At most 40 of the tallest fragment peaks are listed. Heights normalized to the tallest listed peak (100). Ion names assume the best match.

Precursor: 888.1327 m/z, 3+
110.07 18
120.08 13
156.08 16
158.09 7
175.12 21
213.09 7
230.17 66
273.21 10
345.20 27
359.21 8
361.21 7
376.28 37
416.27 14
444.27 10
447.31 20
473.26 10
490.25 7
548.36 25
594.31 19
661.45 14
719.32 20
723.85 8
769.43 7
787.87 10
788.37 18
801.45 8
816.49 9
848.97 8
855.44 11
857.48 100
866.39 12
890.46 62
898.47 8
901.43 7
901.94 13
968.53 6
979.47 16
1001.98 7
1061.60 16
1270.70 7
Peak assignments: 376.28 y1 +K[+229.1629], 447.31 y2 +A, 548.36 y3 +T, 661.45 y4 +L, 359.21 b1 +[+229.1629]-E, 594.31 b8^2, 787.87 b11^2 +EEE, 901.43 b13^2 +IN, 230.17 whole tag, 788.37 b11^2 iso1, 901.94 b13^2 iso1
Best hit: [+229.1629]-ELTE[+14.0157]RAEDEEEINAELTAK[+229.1629]
How sure: speculative, 15%
Competing matches: [+229.1629]-ELTERAE[+14.0157]DEEEINAELTAK[+229.1629] (speculative, 15%); none of these (fair, 70%)
The site of the modification is ambiguous.

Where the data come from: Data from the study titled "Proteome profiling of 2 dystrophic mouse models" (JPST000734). The sample derives from Mus musculus. Sample details: strain: C57BL/6 background; material: tibialis anterior muscle; health: mixed: healthy and Duchenne muscular dystrophy models; time: 16 weeks of age; multiplexed genotypes: wild type, mdx, mdx52 (3 mice each); fraction: IEF fraction 21. Protein cleavage by trypsin. Note that the data were acquired on Q Exactive with HCD fragmentation.